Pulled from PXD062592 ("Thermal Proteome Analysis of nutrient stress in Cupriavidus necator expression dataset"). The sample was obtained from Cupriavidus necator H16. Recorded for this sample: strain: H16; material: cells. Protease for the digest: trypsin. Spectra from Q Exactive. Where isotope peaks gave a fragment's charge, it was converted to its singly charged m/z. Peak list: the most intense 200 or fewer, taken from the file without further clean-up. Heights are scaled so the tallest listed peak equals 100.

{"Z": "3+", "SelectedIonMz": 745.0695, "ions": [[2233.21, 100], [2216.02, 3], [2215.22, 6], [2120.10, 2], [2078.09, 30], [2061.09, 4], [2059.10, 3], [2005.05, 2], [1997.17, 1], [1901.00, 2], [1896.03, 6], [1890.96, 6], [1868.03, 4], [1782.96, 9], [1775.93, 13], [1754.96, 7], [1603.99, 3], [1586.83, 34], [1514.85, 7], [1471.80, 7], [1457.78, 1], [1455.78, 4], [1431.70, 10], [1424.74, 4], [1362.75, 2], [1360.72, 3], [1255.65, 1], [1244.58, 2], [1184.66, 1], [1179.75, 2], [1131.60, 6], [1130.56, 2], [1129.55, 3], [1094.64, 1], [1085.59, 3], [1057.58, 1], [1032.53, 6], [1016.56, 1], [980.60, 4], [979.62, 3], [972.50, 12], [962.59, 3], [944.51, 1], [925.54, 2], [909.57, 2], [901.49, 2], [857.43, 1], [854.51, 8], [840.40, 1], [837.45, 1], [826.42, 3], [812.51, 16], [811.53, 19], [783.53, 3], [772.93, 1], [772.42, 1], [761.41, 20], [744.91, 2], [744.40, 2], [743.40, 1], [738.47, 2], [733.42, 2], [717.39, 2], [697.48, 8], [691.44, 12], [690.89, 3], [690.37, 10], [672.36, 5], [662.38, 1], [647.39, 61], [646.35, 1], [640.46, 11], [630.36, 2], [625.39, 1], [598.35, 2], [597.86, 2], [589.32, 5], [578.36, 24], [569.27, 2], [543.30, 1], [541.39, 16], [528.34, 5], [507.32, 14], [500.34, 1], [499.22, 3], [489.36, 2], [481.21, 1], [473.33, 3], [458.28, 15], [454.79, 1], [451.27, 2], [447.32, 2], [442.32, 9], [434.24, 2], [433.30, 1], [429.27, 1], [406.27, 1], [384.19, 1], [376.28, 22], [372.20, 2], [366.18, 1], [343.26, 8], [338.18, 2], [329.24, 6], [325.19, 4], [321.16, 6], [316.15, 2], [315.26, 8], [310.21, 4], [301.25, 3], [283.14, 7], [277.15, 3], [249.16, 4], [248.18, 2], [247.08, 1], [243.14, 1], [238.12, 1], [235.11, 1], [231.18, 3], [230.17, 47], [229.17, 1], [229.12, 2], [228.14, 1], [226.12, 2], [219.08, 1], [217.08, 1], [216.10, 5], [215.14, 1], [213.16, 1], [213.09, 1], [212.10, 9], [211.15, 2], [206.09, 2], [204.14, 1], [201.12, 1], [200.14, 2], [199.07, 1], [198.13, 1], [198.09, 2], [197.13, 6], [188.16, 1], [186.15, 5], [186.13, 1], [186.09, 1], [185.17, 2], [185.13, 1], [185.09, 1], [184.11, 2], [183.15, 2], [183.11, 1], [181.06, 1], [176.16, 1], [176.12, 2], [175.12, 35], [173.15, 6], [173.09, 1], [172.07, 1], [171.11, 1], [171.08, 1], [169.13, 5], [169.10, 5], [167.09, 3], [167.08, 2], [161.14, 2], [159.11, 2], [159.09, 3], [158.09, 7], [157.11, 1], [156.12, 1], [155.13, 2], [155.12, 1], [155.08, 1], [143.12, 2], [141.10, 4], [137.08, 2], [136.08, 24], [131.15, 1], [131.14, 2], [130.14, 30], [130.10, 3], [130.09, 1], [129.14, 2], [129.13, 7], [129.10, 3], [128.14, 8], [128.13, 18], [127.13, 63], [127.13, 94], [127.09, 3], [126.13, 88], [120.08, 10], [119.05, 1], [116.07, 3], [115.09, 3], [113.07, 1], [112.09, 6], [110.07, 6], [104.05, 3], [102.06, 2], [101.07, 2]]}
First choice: [TMT6plex]-IDMTAPNIVMRDPVLYR (confident)
Matched intensity: 63%; Protein: Glutamine--tRNA ligase (glnS, Q0K808); Observed mass: 2232.187 Da
Fragment matches: {"175.12": "y1", "338.18": "y2", "451.27": "y3", "647.39": "y5", "1775.93": "y15", "1890.96": "y16", "343.26": "b1", "458.28": "b2", "589.32": "b3", "690.37": "b4", "761.41": "b5", "972.50": "b7", "1085.59": "b8", "1184.66": "b9", "1471.80": "b11", "1586.83": "b12", "1782.96": "b14", "1896.03": "b15", "2059.10": "b16", "157.11": "y1-H2O", "158.09": "y1-NH3", "321.16": "y2-NH3", "434.24": "y3-NH3", "630.36": "y5-NH3", "901.49": "y7-NH3", "1032.53": "y8-NH3", "1131.60": "y9-NH3", "1455.78": "y12-NH3", "672.36": "b4-H2O", "743.40": "b5-H2O", "315.26": "a1", "662.38": "a4", "733.42": "a5", "944.51": "a7", "1754.96": "a14", "1868.03": "a15", "2233.21": "precursor", "283.14": "int(APN)", "310.21": "int(PVL)", "325.19": "int(PNI)", "384.19": "int(TAPN)", "104.05": "immonium M", "112.09": "immonium R-NH3", "136.08": "immonium Y", "230.17": "whole tag", "126.13": "reporter", "127.13": "reporter", "127.13": "reporter", "128.13": "reporter", "128.14": "reporter", "129.13": "reporter", "129.14": "reporter", "130.14": "reporter", "131.14": "reporter", "131.15": "reporter", "137.08": "immonium Y 13C", "176.12": "y1 13C", "231.18": "whole tag 13C"}